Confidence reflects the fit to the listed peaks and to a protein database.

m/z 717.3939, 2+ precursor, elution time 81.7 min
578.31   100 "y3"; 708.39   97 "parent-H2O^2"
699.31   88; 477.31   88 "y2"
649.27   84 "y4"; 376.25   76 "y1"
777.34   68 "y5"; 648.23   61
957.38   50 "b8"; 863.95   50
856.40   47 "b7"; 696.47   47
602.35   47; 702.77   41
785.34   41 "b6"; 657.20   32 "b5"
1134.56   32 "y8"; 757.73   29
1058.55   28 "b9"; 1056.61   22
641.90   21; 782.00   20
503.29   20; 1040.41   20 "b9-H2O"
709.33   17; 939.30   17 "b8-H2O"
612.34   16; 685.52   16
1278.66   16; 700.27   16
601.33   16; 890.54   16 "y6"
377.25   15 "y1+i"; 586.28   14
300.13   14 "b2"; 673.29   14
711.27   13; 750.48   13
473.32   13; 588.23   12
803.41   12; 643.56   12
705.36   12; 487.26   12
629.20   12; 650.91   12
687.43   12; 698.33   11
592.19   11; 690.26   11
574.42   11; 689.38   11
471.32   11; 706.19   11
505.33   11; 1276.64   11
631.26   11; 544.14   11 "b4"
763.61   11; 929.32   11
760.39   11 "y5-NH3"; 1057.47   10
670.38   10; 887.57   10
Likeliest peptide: LWDELQATTK(tmt) 0.99
Modifications: a TMT 6/10/11-plex tag on K10 | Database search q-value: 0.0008 | Source protein: Spectrin beta chain, erythrocytic (SPTB, P11277) | Location: 1360-1369 | Protein's organism: Homo sapiens | Observed mass: 1432.773 Da

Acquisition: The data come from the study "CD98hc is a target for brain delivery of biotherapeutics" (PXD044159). Organism: Homo sapiens. The peptides result from digestion with trypsin. MS2 spectra: CID, acquired on Orbitrap Fusion. Fragment masses are of low resolution, good to about 0.5 m/z.